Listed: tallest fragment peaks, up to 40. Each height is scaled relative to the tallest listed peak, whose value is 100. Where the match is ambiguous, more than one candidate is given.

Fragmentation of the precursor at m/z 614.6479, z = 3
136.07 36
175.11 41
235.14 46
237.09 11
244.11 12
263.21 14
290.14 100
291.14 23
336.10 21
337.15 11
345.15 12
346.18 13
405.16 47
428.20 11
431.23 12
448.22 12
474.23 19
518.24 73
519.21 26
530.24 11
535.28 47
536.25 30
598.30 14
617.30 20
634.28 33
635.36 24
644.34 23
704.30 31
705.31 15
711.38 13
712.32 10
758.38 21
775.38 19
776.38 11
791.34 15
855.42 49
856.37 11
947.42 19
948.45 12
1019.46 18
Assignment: YVTYALLAGDASVLN[+0.9840]DR (confidence 98%)
Precursor error: +0.6 ppm; Share of listed intensity explained: 63%; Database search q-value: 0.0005; Protein: Phycobilisome protein (Tery_0998, Q117E8); Observed mass: 1840.922 Da; Order not fixed by the main ion series: Y1-V2, T3-A5, L7-A8, G9-D10
Identified fragments:
* 136.07 = immonium Y
* 175.11 = y1
* 235.14 = a2
* 263.21 = b2
* 290.14 = y2
* 336.10 = a3
* 346.18 = b3-H2O
* 405.16 = y3
* 448.22 = b8^2
* 474.23 = y9^2
* 518.24 = y4
* 519.21 = y4 isotope
* 598.30 = b5
* 617.30 = y5
* 704.30 = y6
* 705.31 = y6 isotope
* 711.38 = b6
* 758.38 = y7-NH3
* 775.38 = y7
* 776.38 = y7 isotope
* 947.42 = y9
* 948.45 = y9 isotope

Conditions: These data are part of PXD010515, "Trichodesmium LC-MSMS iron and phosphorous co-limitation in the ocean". The specimen is from Trichodesmium erythraeum IMS101. Experimental condition: strain: IMS101. Digestion protease: trypsin. Analysis was carried out on Orbitrap Fusion. MS2 resolution: low (0.5 m/z tolerance).